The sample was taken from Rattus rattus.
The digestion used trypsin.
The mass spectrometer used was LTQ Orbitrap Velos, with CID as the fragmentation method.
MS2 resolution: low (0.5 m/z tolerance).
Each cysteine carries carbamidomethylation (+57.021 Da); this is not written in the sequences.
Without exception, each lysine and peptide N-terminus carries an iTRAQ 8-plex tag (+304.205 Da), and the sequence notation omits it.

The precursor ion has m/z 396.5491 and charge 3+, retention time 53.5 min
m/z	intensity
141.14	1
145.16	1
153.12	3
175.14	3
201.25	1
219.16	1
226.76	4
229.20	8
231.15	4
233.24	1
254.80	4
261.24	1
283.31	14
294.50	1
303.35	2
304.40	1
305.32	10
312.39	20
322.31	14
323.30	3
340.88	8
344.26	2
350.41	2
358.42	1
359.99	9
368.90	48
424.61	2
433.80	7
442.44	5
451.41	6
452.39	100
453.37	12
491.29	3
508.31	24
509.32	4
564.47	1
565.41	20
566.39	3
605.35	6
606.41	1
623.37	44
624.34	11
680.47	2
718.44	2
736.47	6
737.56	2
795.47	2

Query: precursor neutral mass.
1186.625 Da, found by subtracting 1.00728 from the m/z and multiplying the difference by 3.

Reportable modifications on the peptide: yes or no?
Modifications to report: none.

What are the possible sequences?
FLDDAFR
Conf.: 99%

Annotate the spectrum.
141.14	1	none
145.16	1	none
153.12	3	none
175.14	3	y1
201.25	1	none
219.16	1	none
226.76	4	none
229.20	8	none
231.15	4	none
233.24	1	none
254.80	4	y4++
261.24	1	none
283.31	14	b2++
294.50	1	none
303.35	2	y5-H2O++
304.40	1	none
305.32	10	y2-NH3
312.39	20	y5++
322.31	14	y2
323.30	3	none
340.88	8	none
344.26	2	none
350.41	2	none
358.42	1	none
359.99	9	y6-H2O++
368.90	48	y6++
424.61	2	none
433.80	7	b5++
442.44	5	none
451.41	6	none
452.39	100	b1
453.37	12	b1 13C
491.29	3	y4-NH3
508.31	24	y4
509.32	4	y4 13C
564.47	1	none
565.41	20	b2
566.39	3	b2 13C
605.35	6	y5-H2O
606.41	1	y5-H2O 13C
623.37	44	y5
624.34	11	y5 13C
680.47	2	b3
718.44	2	y6-H2O
736.47	6	y6
737.56	2	y6 13C
795.47	2	b4

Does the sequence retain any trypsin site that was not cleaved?
It has none.

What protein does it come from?
Cytoplasmic dynein 1 heavy chain 1 (Dync1h1, P38650, Rattus norvegicus), residues 3612 to 3618; the same sequence is also encoded elsewhere (other genes: 3).

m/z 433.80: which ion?
At m/z 433.80 the ion is b5++, which denotes the first 5 residues (FLDDA), charge 2+.

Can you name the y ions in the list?
y1, y2, y4, y5 and y6.